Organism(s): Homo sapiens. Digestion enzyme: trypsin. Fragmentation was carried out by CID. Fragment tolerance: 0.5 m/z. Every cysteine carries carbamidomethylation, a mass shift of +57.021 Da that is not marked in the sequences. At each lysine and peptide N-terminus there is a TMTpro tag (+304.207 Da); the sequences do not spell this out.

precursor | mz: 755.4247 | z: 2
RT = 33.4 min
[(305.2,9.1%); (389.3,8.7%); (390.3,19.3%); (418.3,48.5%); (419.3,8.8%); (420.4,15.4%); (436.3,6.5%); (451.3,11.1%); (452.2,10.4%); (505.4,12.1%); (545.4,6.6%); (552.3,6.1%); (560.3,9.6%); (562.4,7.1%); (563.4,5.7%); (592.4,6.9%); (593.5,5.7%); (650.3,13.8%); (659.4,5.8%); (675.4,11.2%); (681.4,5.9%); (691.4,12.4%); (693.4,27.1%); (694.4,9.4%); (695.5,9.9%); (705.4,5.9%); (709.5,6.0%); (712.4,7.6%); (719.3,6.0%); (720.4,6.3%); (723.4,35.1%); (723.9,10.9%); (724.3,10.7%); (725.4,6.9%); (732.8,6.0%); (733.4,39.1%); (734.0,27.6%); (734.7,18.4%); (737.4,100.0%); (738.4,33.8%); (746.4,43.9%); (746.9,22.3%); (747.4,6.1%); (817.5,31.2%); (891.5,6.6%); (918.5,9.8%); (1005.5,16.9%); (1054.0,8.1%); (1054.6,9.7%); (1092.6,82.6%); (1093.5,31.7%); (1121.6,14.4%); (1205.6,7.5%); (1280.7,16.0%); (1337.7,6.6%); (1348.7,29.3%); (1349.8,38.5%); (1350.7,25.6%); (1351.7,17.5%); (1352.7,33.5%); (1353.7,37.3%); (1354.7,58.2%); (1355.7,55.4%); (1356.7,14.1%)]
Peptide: ISSTPTTETIR
Est. probability: 0.99
Modifications: only the fixed ones
Theoretical neutral mass: 1508.8371 Da
Intensity explained: 32%
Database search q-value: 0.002
Protein's organism: Homo sapiens
Neutral mass: 1508.835 Da
Annotation:
389.3	y(3) +TIR
720.4	y(6) +TTE
817.5	y(7) +P
918.5	y(8) +T
1005.5	y(9) +S
1092.6	y(10) +S
418.3	b(1) +I
505.4	b(2) +S
592.4	b(3) +S
693.4	b(4) +T
891.5	b(6) +PT
1121.6	b(8) +TE
675.4	b(4)-H2O
390.3	a(1)
746.4	p-H2O++
419.3	b(1) isotope
694.4	b(4) isotope
1093.5	y(10) isotope